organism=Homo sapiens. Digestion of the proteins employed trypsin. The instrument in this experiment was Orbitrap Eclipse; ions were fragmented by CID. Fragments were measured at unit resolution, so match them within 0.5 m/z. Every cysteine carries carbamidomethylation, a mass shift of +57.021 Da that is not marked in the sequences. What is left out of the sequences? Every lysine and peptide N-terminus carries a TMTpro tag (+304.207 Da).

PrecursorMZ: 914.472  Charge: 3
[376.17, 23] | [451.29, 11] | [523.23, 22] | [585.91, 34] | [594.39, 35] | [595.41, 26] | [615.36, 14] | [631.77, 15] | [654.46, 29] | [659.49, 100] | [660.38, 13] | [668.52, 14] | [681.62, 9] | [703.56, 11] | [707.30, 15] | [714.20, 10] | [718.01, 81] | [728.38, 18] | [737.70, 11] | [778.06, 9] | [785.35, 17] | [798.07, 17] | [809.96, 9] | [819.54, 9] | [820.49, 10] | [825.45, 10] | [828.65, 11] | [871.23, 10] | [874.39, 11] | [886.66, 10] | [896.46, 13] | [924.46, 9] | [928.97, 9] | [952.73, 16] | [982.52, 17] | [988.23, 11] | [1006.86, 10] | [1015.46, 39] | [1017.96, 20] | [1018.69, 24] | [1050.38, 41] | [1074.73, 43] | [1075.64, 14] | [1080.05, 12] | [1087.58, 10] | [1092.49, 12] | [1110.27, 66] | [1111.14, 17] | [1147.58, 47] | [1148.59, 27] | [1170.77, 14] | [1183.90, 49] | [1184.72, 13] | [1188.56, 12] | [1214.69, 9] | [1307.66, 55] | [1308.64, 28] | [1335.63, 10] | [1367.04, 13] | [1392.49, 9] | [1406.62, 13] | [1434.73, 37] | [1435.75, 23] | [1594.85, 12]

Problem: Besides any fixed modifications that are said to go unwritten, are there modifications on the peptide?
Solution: No, there is none to report.

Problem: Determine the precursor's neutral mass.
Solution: That works out to 2740.394 Da: (m/z − 1.00728) × 3.

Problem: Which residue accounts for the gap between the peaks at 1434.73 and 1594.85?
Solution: Gap 160.12: cysteine (C) with carbamidomethylation, residue mass 160.03.

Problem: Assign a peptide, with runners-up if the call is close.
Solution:
1. FYPLDFTFVCPTEIIAFSNR (firm, 99%)

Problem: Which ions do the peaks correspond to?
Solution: 376.17 = y3, 523.23 = y4, 594.39 = y5, 615.36 = b2, 654.46 = y11^2+, 668.52 = b8^2+, 707.30 = y6, 718.01 = b9^2+, 798.07 = b10^2+, 820.49 = y7, 825.45 = b4, 1015.46 = y17^2+, 1017.96 = b14^2+, 1050.38 = y9, 1074.73 = b15^2+, 1087.58 = b6, 1110.27 = b16^2+, 1147.58 = y10, 1148.59 = y10 M+1, 1183.90 = b17^2+, 1188.56 = b7, 1307.66 = y11, 1308.64 = y11 M+1, 1335.63 = b8, 1406.62 = y12, 1434.73 = b9, 1435.75 = b9 M+1, 1594.85 = b10

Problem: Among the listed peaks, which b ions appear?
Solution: b2, b4, b6, b7, b8, b9, b10, b14, b15, b16 and b17.

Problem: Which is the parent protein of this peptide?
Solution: Peroxiredoxin-2 (PRDX2, P32119), residues 42 to 61.

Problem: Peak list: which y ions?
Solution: y3, y4, y5, y6, y7, y9, y10, y11, y12 and y17.